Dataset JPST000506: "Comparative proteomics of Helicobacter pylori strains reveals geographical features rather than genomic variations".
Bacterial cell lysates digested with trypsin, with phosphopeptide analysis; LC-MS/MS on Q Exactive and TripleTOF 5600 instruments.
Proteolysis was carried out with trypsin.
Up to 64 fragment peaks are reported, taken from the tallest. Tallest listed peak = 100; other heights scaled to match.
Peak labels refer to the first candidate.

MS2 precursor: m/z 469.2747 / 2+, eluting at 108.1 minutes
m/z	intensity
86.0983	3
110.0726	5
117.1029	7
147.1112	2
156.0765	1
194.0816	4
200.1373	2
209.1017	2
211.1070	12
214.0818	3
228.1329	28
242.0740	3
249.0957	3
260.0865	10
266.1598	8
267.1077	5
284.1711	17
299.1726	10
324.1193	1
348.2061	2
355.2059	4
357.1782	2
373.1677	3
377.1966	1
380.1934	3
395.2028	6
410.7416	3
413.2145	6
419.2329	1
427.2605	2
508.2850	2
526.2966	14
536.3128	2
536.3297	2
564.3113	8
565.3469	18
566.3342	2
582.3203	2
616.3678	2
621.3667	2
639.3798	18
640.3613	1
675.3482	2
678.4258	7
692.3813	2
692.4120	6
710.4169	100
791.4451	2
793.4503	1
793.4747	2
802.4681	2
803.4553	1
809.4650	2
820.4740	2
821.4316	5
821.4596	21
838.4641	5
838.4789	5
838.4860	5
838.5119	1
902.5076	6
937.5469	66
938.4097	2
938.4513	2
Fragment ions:
86.0983  immonium L/I
110.0726  immonium H
147.1112  y1
200.1373  a2
211.1070  b2-NH3
228.1329  b2
249.0957  int(EH-H2O)
266.1598  y2-H2O
267.1077  int(EH)
284.1711  y2
299.1726  b3
380.1934  int(LEH)
395.2028  y3-H2O
410.7416  y7-H2O++
413.2145  y3
508.2850  y4-H2O
526.2966  y4
621.3667  y5-H2O
639.3798  y5
692.4120  y6-H2O
710.4169  y6
791.4451  b7
820.4740  y7-H2O
821.4596  y7-NH3
838.4789  y7
937.5469  p
Putative peptide: VQALLEHK
Certainty: 0.99
Other candidates: none
Chemical formula: C42H72N12O12
Precursor error: -4.7 ppm
Share of listed intensity explained: 73%
Bonds covered: 7 of 7
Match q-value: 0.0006
Protein match: Alanine--tRNA ligase (alaS, P56452)
Protein positions: 228-235
Organism: Helicobacter pylori